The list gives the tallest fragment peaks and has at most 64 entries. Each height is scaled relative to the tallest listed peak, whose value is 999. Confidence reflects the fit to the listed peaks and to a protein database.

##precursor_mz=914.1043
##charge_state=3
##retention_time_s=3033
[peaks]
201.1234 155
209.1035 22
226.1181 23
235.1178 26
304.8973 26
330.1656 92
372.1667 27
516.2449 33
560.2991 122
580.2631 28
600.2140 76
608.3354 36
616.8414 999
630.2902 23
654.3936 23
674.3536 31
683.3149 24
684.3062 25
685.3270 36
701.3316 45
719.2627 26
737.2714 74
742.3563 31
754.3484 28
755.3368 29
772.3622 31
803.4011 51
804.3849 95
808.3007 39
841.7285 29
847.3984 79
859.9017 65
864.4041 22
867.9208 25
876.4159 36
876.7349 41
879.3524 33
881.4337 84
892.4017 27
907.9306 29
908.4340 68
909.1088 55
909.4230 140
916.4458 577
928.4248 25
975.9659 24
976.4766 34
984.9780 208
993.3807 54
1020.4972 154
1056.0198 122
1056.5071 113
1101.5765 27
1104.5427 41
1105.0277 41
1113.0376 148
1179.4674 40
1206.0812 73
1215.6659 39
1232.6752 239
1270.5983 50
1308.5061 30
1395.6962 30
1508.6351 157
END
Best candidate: SLEWNAAHPEEEDPQYEIASRRL
Confidence in the match: 0.99
Modifications: none | Elemental formula: C119H178N34O41 | Precursor error: +0.8 ppm | Cleavages seen: 11 of 22 | Protein match: Pupal cuticle protein Edg-78E (HERILL_LOCUS13170, A0A7R8V158) | Taxon: Hermetia illucens | Observed mass: 2739.291 Da
Identified fragments: 201.1234 -> b2; 209.1035 -> int. AH; 226.1181 -> int. PQ; 235.1178 -> int. HP; 330.1656 -> b3; 372.1667 -> int. WNA; 516.2449 -> b4; 600.2140 -> int. PEEED; 608.3354 -> y10-17(2+); 616.8414 -> y10(2+); 630.2902 -> b5; 674.3536 -> y11(2+); 683.3149 -> b6-18; 684.3062 -> b6-17; 701.3316 -> b6; 754.3484 -> b7-18; 755.3368 -> b7-17; 772.3622 -> b7; 803.4011 -> y13(2+); 804.3849 -> y20(3+); 847.3984 -> y21(3+); 867.9208 -> y14(2+); 881.4337 -> a8; 892.4017 -> b8-17; 907.9306 -> y15-17(2+); 908.4340 -> precursor-17(3+); 909.4230 -> b8; 916.4458 -> y15(2+); 975.9659 -> y16-18(2+); 976.4766 -> y16-17(2+); 984.9780 -> y16(2+); 1020.4972 -> y17(2+); 1056.0198 -> y18(2+); 1113.0376 -> y19(2+); 1206.0812 -> y20(2+); 1215.6659 -> y10-17; 1232.6752 -> y10; 1270.5983 -> y21(2+); 1508.6351 -> b13

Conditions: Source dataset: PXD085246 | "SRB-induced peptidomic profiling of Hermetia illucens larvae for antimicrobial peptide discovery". The origin of the sample is Hermetia illucens. The study looks for antimicrobial peptides that black soldier fly larvae make when challenged with the sulfate-reducing bacterium Desulfovibrio vulgaris. Fifth-instar larvae injected with D. vulgaris were compared with untreated control larvae by peptidomics, and upregulated peptides were screened as antimicrobial candidates. Conditions of this sample: material: whole larvae; time: fifth-instar larvae, 24 h after challenge; treatment: untreated control; extract: 8 M urea lysate, ultrafiltration filtrate (peptides). No protease digestion was performed before the peptides were measured. The fragmentation method was HCD, and the measurements were made on Q Exactive HF-X.